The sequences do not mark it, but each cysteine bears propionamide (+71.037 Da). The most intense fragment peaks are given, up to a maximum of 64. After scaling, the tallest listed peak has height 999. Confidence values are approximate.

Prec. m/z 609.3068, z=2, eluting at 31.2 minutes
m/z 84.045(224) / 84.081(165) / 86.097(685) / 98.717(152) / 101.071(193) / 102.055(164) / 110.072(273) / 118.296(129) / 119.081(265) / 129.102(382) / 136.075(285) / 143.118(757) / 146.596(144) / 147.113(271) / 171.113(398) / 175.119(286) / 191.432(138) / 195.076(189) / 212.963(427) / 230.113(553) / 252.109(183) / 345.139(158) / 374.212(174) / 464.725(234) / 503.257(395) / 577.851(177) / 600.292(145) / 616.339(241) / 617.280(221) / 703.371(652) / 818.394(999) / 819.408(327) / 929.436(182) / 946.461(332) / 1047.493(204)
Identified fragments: 818.394 y7, 143.118 a2, 86.097 imm. L/I, 703.371 y6, 230.113 internal TQ, 171.113 b2, 503.257 y4, 946.461 y8, 175.119 y1, 616.339 y5, 464.725 y8-18^2, 84.045 imm. E-18, 1047.493 y9, 101.071 imm. Q, 929.436 y8-17, 374.212 y3, 102.055 imm. E, 345.139 internal TQD, 600.292 precursor-18^2
Top hit: GITQDSIEQAR
Match confidence: confident
Modifications: none
Monoisotopic mass: 1216.6048 Da
Explained intensity: 65%
Bonds covered: 8 of 10
Protein match: Protein phosphatase 1 regulatory subunit 16A (PPP1R16A, A0AAA9U0L6)
Order taken from the database: G1-I2, Q9-A10

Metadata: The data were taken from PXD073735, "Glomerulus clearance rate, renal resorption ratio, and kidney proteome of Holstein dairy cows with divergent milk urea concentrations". In terms of species, the sample is from Bos taurus. Sample conditions: strain: German Holstein; material: kidney cortex and medulla; medium: total mixed ration, 15% crude protein. The enzyme used for digestion was trypsin. The peptides were measured on Q Exactive HF.